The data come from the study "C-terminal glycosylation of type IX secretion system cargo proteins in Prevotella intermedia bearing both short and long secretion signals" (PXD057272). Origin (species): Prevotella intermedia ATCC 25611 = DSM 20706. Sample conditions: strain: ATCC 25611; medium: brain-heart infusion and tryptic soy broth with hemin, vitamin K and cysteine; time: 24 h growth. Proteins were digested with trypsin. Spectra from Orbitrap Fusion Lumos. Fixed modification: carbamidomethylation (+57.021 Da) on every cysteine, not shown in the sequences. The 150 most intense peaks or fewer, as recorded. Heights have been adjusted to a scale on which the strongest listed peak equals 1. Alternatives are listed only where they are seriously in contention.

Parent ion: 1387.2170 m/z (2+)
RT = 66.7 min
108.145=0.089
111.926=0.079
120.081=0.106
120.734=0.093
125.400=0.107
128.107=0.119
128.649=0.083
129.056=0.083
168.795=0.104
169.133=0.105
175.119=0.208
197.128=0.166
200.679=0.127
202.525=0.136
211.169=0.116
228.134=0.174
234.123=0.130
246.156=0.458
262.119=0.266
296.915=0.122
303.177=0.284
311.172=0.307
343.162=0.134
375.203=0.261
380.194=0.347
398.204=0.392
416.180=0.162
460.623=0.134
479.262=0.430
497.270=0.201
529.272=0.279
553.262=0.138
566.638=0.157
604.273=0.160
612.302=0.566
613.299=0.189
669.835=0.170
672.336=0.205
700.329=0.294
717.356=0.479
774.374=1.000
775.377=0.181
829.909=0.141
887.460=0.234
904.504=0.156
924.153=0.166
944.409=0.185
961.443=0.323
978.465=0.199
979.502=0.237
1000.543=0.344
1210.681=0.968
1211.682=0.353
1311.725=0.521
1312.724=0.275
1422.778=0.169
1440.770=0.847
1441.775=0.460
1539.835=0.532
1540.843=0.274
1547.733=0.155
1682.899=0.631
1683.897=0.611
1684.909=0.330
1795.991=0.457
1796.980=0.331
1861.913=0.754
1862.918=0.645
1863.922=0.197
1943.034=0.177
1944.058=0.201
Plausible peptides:
- NFLDNLNFIE(me)VETPILIGSTPEGAR (prob. 90%)
Chemical formula: C125H197N31O40
Monoisotopic mass: 2772.4334 Da
Matched intensity: 61%
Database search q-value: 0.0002
Organism: Prevotella intermedia
Neutral mass: 2772.419 Da
Interpreted peaks: {"774.37": "y8", "1210.68": "y12", "1440.77": "y14", "1682.90": "y16", "1683.90": "y16 isotope", "1539.84": "y15", "1311.73": "y13", "717.36": "b6", "1441.78": "y14 isotope", "246.16": "y2", "1795.99": "y17", "1211.68": "y12 isotope", "1000.54": "y10", "1796.98": "y17 isotope", "1684.91": "y16 2nd isotope", "961.44": "b8-NH3", "700.33": "b6-NH3", "303.18": "y3", "529.27": "y5", "1312.72": "y13 isotope", "1540.84": "y15 isotope", "262.12": "b2", "375.20": "b3", "887.46": "y9", "175.12": "y1", "978.47": "b8", "775.38": "y8 isotope", "1943.03": "y18", "228.13": "internal NL", "604.27": "b5", "343.16": "internal LDN", "234.12": "a2", "120.08": "Imm-F"}